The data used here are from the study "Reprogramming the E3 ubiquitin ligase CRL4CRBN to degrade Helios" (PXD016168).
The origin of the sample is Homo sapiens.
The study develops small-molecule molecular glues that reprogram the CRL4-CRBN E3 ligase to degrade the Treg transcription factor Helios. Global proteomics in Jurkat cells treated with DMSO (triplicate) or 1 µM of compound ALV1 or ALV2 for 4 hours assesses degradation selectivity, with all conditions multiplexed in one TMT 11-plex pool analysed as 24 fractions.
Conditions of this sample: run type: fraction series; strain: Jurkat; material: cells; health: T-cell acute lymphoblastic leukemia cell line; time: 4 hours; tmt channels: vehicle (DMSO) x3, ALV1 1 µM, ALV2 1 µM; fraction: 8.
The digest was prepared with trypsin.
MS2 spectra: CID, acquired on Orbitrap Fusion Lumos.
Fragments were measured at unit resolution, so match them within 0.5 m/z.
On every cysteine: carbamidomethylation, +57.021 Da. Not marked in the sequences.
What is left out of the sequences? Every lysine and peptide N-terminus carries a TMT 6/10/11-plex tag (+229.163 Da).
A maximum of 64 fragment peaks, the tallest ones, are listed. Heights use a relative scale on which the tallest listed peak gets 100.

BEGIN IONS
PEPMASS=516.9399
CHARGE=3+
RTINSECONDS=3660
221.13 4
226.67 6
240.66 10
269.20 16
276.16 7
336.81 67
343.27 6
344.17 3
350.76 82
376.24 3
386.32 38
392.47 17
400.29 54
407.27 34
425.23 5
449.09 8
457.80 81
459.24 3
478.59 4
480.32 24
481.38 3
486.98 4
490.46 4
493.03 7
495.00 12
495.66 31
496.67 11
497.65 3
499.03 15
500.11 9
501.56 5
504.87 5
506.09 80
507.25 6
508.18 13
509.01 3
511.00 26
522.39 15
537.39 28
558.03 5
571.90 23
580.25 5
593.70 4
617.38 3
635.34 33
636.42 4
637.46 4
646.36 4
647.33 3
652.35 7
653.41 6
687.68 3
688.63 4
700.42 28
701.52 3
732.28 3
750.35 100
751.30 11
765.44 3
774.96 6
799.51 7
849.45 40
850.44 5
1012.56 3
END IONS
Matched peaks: 750.35 [y6] | 350.76 [b4^2+] | 457.80 [b6^2+] | 400.29 [b5^2+] | 849.45 [y7] | 407.27 [y3] | 635.34 [y5] | 537.39 [b3] | 700.42 [b4] | 511.00 [parent-H2O^3+] | 480.32 [b2] | 571.90 [b8^2+] | 269.20 [b3^2+] | 522.39 [b7^2+] | 751.30 [y6 isotope] | 240.66 [b2^2+] | 799.51 [b5] | 276.16 [y2] | 343.27 [b1] | 850.44 [y7 isotope] | 425.23 [y7^2+] | 636.42 [y5 isotope] | 481.38 [b2 isotope] | 701.52 [b4 isotope] | 1012.56 [y8]
ID: IHGYVDEVMTR
Match confidence: almost certain, 99%
Matched intensity: 61%
Backbone bonds with an ion: 9 of 10
From protein: NAD-dependent protein deacylase sirtuin-6 (SIRT6, Q8N6T7)
Protein positions: 254-264
Species: Homo sapiens
Precursor neutral mass: 1547.798 Da